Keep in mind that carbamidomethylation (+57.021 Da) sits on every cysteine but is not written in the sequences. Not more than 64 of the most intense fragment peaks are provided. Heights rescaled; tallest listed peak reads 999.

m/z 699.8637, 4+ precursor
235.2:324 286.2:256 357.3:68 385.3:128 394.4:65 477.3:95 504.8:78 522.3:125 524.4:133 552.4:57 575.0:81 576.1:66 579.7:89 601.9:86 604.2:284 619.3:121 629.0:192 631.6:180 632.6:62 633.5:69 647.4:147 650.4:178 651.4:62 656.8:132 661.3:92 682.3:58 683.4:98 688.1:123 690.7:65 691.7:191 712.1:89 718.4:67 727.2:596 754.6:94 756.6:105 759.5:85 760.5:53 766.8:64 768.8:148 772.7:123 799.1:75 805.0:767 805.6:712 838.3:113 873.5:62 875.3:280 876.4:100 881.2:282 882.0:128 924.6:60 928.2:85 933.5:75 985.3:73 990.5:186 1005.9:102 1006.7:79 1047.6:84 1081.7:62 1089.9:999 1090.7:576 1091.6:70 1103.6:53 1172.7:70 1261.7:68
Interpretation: GVEVPHPLISANAHIITPYHQTMDR, near certain, 99%
Modified residues: none; Formula: C124H194N36O36S; Theoretical neutral mass: 2795.4177 Da; Mass error: +2.8 ppm; Bond coverage: 15 of 24; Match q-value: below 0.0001; Protein match: Adenylosuccinate synthetase (purA, U1FC49); Stretches of unproven order: G1-V2, P7-L8, S10-A13, P18-Y19, T22-R25
Matched peaks: {"522.3": "y4", "650.4": "y5", "394.4": "y6(2+)", "1047.6": "y8", "524.4": "y8(2+)", "575.0": "y9(2+)", "1261.7": "y10", "631.6": "y10(2+)", "688.1": "y11(2+)", "756.6": "y12(2+)", "928.2": "y16(2+)", "656.8": "y17(3+)", "1089.9": "y19(2+)", "772.7": "y20(3+)", "805.0": "y21(3+)", "881.2": "y23(3+)", "286.2": "b3", "385.3": "b4", "619.3": "b6", "712.1": "b14(2+)", "768.8": "b15(2+)", "1005.9": "b19(2+)", "933.5": "y7-NH3", "357.3": "a4", "759.5": "b15-H2O(2+) or b21(3+)", "651.4": "y5 isotope"}

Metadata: The sample was prepared from Cutibacterium granulosum DSM 20700. Digested with trypsin. These are CID spectra acquired on Orbitrap Fusion Lumos. MS2 resolution: low (0.5 m/z tolerance).